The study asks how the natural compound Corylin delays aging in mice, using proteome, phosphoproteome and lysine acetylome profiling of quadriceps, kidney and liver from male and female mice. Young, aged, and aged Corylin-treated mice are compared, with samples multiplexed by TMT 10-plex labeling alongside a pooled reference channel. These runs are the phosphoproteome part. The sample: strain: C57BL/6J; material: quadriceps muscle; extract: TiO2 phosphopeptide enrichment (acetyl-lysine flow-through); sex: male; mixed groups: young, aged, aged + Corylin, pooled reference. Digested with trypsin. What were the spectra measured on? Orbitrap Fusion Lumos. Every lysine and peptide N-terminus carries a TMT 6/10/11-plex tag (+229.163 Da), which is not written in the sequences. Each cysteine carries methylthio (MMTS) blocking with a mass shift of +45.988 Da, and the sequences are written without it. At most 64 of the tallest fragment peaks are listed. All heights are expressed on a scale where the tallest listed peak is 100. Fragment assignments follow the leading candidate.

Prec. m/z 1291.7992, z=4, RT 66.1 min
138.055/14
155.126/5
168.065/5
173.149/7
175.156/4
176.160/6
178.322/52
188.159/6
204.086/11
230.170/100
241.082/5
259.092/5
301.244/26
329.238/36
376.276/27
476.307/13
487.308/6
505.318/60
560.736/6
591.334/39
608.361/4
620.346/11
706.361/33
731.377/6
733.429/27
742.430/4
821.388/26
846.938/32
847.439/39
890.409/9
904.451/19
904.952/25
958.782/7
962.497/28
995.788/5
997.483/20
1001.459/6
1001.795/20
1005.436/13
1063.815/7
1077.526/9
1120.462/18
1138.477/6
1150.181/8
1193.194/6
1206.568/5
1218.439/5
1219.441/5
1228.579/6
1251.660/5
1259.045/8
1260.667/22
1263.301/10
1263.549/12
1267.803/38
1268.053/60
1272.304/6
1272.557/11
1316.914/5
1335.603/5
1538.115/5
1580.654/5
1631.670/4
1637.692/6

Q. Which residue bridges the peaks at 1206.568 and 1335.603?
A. The match is glutamate (E): gap 129.035, residue mass 129.043.

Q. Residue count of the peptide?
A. It has 35 residues.

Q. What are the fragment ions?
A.
* 376.276 = y1
* 505.318 = y2
* 620.346 = y3
* 733.429 = y4
* 962.497 = y6
* 1077.526 = y7
* 1206.568 = y8
* 1335.603 = y9
* 846.938 = y10++
* 904.451 = y11++
* 997.483 = y13++
* 1001.459 = y19+++
* 329.238 = b1
* 476.307 = b2
* 591.334 = b3
* 706.361 = b4
* 821.388 = b5
* 1218.439 = b8
* 487.308 = y2-H2O
* 890.409 = b6-H3PO4
* 1005.436 = b7-H3PO4
* 1120.462 = b8-H3PO4
* 301.244 = a1
* 241.082 = internal EE-H2O
* 259.092 = internal EE
* 731.377 = internal DEKE
* 230.170 = tag ion
* 847.439 = y10++ 13C
* 904.952 = y11++ 13C
* 1219.441 = b8 13C

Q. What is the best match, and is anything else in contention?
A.
1. VFDDDS[+79.9663]DDIEEEEEADEKECEDADDKEEDNDIDEK 99%

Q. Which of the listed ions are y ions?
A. y1, y2, y3, y4, y6, y7, y8, y9, y10, y11, y13 and y19.

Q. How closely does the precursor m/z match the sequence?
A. Error +2.2 ppm vs. calculated m/z 1291.7964.

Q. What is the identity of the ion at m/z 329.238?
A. The ion observed at m/z 329.238 is b1. It represents the first residue (V), charge 1+.

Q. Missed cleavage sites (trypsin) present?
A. Yes, 2: after K18 and K26.